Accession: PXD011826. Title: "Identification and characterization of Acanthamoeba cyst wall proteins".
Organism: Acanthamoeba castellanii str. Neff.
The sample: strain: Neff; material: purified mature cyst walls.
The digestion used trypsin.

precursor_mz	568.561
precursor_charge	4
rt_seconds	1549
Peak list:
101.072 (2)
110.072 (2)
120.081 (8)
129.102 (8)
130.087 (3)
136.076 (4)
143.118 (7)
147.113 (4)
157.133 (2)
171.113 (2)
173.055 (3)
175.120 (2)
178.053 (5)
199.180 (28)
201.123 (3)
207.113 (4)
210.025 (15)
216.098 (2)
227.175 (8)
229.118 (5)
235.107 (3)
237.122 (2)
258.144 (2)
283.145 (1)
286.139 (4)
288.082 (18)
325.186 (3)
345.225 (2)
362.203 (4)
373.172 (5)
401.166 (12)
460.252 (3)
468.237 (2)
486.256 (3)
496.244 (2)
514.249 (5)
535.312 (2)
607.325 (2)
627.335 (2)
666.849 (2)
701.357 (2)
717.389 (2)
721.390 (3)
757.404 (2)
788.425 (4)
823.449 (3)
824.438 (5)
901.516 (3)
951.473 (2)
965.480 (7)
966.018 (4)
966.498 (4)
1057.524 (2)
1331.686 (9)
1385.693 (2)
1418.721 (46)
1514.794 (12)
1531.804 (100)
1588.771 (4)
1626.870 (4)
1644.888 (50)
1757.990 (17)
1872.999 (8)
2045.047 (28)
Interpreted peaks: 147.113 -> y1 +K, 362.203 -> y3 +SQ, 1331.686 -> y11, 1418.721 -> y12 +S, 1531.804 -> y13 +L, 1644.888 -> y14 +I, 1872.999 -> y16 +DL, 2045.047 -> y18 +DG, 227.175 -> b2 +II, 514.249 -> b5 +DGD, 627.335 -> b6 +L, 129.102 -> y1-H2O, 130.087 -> y1-NH3, 258.144 -> y2-NH3, 486.256 -> y8-H2O++, 701.357 -> y12-NH3++, 757.404 -> y13-H2O++, 1626.870 -> y14-H2O, 496.244 -> b5-H2O, 199.180 -> a2, 173.055 -> int. DG, 201.123 -> int. LS, 216.098 -> int. SQ, 229.118 -> int. ID, 286.139 -> int. IDG, 288.082 -> int. DGD, 401.166 -> int. IDGD, 101.072 -> immonium Q
First choice: IIDGDLILSGERKEEQLSQK - 90%
Chemical formula: C97H167N27O35; Bond coverage: 9 of 19; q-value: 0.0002; Protein match: Hsp20/alpha crystallin superfamily protein (ACA1_356760, L8HHZ5); Residues whose order the peaks leave open: D3-G4, G10-L17, S18-Q19